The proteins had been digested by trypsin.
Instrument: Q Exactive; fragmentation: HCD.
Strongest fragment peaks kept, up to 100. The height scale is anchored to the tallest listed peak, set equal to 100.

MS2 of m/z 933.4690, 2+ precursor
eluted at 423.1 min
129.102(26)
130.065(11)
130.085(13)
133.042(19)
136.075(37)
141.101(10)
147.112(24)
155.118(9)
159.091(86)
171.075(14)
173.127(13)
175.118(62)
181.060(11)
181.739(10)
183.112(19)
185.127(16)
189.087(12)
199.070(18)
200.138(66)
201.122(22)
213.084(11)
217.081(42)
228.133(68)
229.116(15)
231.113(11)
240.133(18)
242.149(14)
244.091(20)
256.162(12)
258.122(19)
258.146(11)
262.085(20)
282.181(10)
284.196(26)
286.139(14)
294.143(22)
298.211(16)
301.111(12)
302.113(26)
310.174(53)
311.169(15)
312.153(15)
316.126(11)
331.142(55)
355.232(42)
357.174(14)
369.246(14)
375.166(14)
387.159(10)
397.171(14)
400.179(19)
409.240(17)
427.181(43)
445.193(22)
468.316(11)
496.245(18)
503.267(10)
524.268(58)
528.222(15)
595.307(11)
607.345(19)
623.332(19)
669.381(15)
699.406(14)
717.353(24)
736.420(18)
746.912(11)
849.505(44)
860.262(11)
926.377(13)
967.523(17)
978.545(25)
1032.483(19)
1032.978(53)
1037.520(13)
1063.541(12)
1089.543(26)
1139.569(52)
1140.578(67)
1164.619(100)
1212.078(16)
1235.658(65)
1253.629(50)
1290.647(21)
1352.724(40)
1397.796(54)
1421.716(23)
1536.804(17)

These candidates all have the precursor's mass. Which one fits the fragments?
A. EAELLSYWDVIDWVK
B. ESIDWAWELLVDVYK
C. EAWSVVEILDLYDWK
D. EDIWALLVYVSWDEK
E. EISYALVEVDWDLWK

Option B.

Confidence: 0.99
Peak assignments: y(1) +K = 147.112 | y(2) +Y = 310.174 | y(3) +V = 409.240 | y(4) +D = 524.268 | y(5) +V = 623.332 | y(6) +L = 736.420 | y(7) +L = 849.505 | y(8) +E = 978.545 | y(9) +W = 1164.619 | y(10) +A = 1235.658 | b(2) +ES = 217.081 | b(4) +ID = 445.193 | y(1)-H2O = 129.102 | y(1)-NH3 = 130.085 | b(2)-H2O = 199.070 | b(3)-H2O = 312.153 | b(4)-H2O = 427.181 | a(2) = 189.087 | imm. Y = 136.075 | imm. W = 159.091
Looks chimeric with: LNEGVVIGDGGFVFALEK, 2+, precursor 932.50. Ions: b(2) = 228.133 | b(3) = 357.174 | y(5) = 607.345 | y(9) = 967.523 | y(11) = 1139.569